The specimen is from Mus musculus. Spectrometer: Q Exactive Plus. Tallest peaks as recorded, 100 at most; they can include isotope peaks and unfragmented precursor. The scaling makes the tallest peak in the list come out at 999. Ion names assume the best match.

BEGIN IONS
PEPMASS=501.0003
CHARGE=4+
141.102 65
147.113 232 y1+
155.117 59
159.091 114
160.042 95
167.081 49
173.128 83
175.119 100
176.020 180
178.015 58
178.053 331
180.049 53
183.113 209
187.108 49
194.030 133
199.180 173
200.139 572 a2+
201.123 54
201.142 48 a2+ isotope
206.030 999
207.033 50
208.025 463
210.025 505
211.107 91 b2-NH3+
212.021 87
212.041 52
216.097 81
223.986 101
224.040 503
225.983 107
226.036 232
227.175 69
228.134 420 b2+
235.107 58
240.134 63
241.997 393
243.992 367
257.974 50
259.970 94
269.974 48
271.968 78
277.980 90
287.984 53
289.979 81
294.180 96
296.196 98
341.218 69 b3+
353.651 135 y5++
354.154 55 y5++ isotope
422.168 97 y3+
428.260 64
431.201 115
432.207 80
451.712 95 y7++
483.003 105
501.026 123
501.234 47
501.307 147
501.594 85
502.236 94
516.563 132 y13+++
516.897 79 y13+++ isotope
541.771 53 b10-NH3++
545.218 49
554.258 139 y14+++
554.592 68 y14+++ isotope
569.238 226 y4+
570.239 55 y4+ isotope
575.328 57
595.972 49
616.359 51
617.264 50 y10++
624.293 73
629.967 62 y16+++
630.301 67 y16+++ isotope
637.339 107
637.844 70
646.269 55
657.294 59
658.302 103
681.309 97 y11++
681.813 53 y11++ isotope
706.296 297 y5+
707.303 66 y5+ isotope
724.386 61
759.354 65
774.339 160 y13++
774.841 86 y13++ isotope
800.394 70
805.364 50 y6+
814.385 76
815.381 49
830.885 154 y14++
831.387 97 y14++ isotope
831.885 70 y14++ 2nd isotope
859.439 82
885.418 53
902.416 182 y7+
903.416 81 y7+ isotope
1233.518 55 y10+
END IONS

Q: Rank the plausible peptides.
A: INILGEKDDTPVHFC[Carbamidomethyl]DK 0.99

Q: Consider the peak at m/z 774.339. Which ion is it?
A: For m/z 774.339, the assignment is y13++: the last 13 residues (GEKDDTPVHFCDK), charge 2+.

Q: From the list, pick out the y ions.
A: y1, y3, y4, y5, y6, y7, y10, y11, y13, y14 and y16.

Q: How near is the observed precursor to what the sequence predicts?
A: Theoretical m/z = 500.9991, thus error = +2.4 ppm.

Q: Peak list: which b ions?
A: b2 and b3.